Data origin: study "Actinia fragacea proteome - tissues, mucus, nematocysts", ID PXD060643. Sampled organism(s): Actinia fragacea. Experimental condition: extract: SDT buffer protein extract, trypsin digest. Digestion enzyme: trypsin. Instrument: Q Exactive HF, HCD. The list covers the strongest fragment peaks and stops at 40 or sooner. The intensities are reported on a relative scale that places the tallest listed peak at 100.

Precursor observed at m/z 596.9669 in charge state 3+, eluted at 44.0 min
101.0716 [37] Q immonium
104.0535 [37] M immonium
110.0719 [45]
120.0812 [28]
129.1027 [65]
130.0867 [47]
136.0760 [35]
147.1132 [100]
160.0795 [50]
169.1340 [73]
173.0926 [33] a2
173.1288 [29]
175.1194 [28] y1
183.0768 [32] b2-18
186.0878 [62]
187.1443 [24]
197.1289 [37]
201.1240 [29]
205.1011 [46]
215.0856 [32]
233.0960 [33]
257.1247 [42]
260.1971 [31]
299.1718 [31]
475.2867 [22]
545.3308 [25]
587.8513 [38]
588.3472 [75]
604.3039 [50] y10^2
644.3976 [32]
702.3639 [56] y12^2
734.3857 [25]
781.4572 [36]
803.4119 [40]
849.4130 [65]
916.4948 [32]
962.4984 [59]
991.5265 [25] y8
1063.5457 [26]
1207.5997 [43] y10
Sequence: EAGQPVSESELKDMIR
Est. probability: 0.90
Runners-up: n/a
Formula: C74H125N21O28S
Calculated mass: 1787.8724 Da
Explained intensity: 21%
Precursor neutral mass: 1787.879 Da